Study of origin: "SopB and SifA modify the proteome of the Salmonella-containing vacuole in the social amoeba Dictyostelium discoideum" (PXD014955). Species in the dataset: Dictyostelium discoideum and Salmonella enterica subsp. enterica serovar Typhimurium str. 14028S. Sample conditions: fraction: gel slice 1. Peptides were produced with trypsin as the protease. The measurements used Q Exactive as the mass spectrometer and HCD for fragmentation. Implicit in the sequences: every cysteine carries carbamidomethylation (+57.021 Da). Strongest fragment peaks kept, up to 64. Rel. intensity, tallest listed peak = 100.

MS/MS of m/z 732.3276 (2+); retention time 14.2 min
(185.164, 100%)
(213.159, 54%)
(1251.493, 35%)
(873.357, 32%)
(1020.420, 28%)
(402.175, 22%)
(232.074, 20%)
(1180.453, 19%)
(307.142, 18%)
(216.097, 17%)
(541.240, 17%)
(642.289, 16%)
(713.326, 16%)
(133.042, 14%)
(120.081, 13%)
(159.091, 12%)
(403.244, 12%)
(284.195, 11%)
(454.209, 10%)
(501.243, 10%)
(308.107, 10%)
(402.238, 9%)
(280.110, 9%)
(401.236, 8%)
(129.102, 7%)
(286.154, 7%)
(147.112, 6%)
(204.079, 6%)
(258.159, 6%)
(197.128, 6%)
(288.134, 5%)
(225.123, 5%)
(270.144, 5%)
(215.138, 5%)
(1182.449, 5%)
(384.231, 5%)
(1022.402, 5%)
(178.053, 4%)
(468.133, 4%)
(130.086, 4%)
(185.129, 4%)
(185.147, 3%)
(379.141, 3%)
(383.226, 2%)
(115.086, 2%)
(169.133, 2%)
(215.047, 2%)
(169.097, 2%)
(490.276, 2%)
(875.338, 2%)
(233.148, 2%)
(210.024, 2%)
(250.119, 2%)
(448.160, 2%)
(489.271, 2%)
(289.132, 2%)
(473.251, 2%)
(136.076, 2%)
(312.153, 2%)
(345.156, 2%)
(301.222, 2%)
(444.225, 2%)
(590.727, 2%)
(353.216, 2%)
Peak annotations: {"120.081": "Imm-F", "129.102": "y1-H2O+", "130.086": "y1-NH3+", "133.042": "Imm-C(cam)", "147.112": "y1+", "185.129": "internal IA", "185.164": "a2+", "204.079": "internal AC-CO", "213.159": "b2+", "232.074": "internal AC", "280.110": "internal CF-CO", "284.195": "b3+", "289.132": "y2-H2O+", "307.142": "y2+", "308.107": "internal CF", "345.156": "internal IAC", "379.141": "internal ACF", "444.225": "b4+", "454.209": "y3+", "468.133": "internal CFC", "541.240": "y4+", "590.727": "y9++", "642.289": "y5+", "713.326": "y6+", "873.357": "y7+", "1020.420": "y8+", "1180.453": "y9+", "1251.493": "y10+"}
Peptide matches:
1. VIACFCATSFCK (confidence 99%)
Error: -0.0 ppm | Intensity explained: 71% | From protein: Cyclic AMP receptor 1 (carA-1, P13773)